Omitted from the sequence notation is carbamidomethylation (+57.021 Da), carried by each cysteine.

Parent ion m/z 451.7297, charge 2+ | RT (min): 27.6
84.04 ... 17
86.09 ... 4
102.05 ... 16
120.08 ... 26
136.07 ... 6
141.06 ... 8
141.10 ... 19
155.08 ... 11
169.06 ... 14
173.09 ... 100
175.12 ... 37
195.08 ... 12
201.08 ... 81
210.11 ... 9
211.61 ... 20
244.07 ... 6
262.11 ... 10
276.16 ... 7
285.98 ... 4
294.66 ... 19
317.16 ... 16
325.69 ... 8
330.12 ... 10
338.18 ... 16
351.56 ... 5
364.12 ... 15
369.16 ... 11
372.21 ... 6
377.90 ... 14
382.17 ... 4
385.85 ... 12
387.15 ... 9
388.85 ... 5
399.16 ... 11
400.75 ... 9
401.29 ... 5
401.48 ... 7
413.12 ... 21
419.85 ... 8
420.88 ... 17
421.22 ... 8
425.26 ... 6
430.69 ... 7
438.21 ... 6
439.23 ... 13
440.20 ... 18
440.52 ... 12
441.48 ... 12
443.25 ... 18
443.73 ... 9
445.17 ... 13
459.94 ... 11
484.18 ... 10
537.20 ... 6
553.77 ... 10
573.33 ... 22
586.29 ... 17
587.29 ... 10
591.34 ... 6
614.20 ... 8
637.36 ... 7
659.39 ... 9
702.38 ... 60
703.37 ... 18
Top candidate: AEEGDLIR (90%)
Share of listed intensity explained: 38%
Cleavages seen: 5 of 7
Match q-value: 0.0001
Source protein: Copper-containing nitrite reductase (aniA, I3RA07)
Neutral mass: 901.445 Da
Order not shown by the fragments: A1-E2
Annotation:
173.09	a2
201.08	b2
702.38	y6
175.12	y1
573.33	y5
84.04	immonium E-H2O
102.05	immonium E
330.12	b3
387.15	b4
401.29	y3
86.09	immonium L/I

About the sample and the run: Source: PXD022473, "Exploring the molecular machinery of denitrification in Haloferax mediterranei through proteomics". The biological material was derived from Haloferax mediterranei ATCC 33500. Experimental condition: strain: R-4 (ATCC 33500); material: membrane fraction (detergent micelles); genotype: wild type; treatment: anaerobic with 50 mM nitrate (denitrifying); time: 6 days anaerobic incubation; medium: 20% salt water with 0.5% yeast extract; extract: Triton X-100 solubilised membrane proteins; method: reversed-phase peptide LC, positive ESI QTOF, Auto MS/MS. enzyme=trypsin. Fragmentation by CID.